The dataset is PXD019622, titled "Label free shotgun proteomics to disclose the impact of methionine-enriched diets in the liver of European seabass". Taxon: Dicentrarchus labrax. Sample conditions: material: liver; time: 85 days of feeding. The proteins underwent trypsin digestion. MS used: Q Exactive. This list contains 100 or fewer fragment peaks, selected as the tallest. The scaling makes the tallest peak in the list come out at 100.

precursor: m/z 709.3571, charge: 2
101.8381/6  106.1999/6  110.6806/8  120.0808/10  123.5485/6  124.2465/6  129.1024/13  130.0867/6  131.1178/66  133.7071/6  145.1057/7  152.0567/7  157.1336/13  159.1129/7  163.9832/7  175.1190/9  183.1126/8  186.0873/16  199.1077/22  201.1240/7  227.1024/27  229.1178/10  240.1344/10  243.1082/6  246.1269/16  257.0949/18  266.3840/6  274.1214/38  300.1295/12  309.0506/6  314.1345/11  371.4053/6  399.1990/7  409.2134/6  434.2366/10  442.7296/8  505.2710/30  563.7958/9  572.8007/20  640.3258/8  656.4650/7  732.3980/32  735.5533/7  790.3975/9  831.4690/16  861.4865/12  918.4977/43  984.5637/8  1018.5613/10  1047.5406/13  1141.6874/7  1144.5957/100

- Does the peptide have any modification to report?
  Yes, list carbamidomethylation on C2.

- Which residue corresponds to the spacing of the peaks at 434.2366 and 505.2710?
  Observed 71.0344, residue mass 71.0371, matched to alanine (A).

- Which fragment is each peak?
  - y1+, 175.1190
- y4+, 434.2366
- y5+, 505.2710
- y7+, 732.3980
- y8+, 831.4690
- y9+, 918.4977
- y10+, 1047.5406
- y11+, 1144.5957
- y11++, 572.8007
- b2+, 274.1214
- y11-H2O++, 563.7958
- a2+, 246.1269
- internal PE-CO, 199.1077
- internal PE, 227.1024
- internal PES, 314.1345
- internal PESVNI, 640.3258

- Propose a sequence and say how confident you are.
  LC(+57.02)PESVNIATSAR, 99%

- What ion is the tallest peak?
  mz=1144.5957; ion=y11+; description=the last 11 residues (PESVNIATSAR), charge 1+

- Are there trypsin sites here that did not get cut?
  No site was missed.

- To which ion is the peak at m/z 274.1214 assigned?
  m/z 274.1214 is b2+: the first 2 residues (LC), charge 1+.